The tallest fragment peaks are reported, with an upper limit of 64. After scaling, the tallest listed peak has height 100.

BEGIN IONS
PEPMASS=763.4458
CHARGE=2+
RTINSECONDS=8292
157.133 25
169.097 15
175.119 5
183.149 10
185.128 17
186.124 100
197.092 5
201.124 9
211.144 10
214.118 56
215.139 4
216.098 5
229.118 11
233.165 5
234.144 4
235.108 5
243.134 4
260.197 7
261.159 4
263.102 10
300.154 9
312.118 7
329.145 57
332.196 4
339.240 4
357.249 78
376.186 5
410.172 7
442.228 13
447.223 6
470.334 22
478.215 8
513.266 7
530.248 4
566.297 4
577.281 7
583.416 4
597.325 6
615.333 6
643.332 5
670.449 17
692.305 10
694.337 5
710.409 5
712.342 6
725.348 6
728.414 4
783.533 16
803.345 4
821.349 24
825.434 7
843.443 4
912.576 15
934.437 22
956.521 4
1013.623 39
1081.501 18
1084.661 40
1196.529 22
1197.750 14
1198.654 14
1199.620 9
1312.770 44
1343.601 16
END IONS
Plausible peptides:
1. NVDLATEISLLPLK (near certain)
Mods: none; Formula: C69H120N16O22; Calculated monoisotopic mass: 1524.8763 Da; Matched intensity: 69%; Observed mass: 1524.877 Da; Order not fixed by the main ion series: N1-V2, L13-K14
Fragment matches: 157.13 int(LA-CO); 183.15 int(LP-CO); 185.13 int(LA); 186.12 a2; 197.09 b2-NH3; 201.12 int(IS); 211.14 int(LP); 214.12 b2; 215.14 int(EI-CO); 229.12 int(DL); 243.13 int(EI); 260.20 y2; 300.15 int(DLA); 312.12 b3-NH3; 329.15 b3; 339.24 y3-H2O; 357.25 y3; 442.23 b4; 470.33 y4; 513.27 b5; 583.42 y5; 670.45 y6; 725.35 b7-H2O; 783.53 y7; 912.58 y8; 1013.62 y9; 1084.66 y10; 1197.75 y11; 1312.77 y12

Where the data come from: Organism(s): Aquifex aeolicus. The sample: strain: VF5; material: cells; medium: SME mineral medium with thiosulfate under H2/CO2; time: late exponential phase; extract: total protein extract (5% SDS), S-Trap digestion. Digestion enzyme: trypsin. Run on Q Exactive, fragmented with HCD.